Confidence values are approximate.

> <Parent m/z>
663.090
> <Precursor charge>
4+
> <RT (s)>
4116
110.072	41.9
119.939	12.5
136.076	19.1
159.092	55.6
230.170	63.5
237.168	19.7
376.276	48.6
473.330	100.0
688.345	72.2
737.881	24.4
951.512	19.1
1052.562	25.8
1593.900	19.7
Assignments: y2+ = 473.330, b10++ = 688.345, tag ion = 230.170, imm W = 159.092, y1+ = 376.276, imm H = 110.072, b7+ = 1052.562, b11++ = 737.881, y2++ = 237.168, b6+ = 951.512
Match: [TMT6plex]-AFQFVETHGEVC[Carbamidomethyl]PASWTPK[TMT6plex] (prob. 90%)
Modified residues: a TMT 6/10/11-plex tag on the N-terminus, carbamidomethylation on C12 and a TMT 6/10/11-plex tag on K19
Formula: C116[13C]8H183N27[15N]2O33S
Explained intensity: 90%
Bonds covered: 6 of 18
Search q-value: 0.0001
Protein: Thioredoxin-dependent peroxide reductase, mitochondrial (prdx3, Q5BJB9)
Species: Danio rerio
Precursor neutral mass: 2648.331 Da
Order not fixed by the main ion series: A1-E6, H8-E10, C12-T17

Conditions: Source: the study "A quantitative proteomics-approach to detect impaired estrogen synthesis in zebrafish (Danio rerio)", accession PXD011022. The sample originates from Danio rerio. Cleaved with trypsin. The measurements were made on Q Exactive.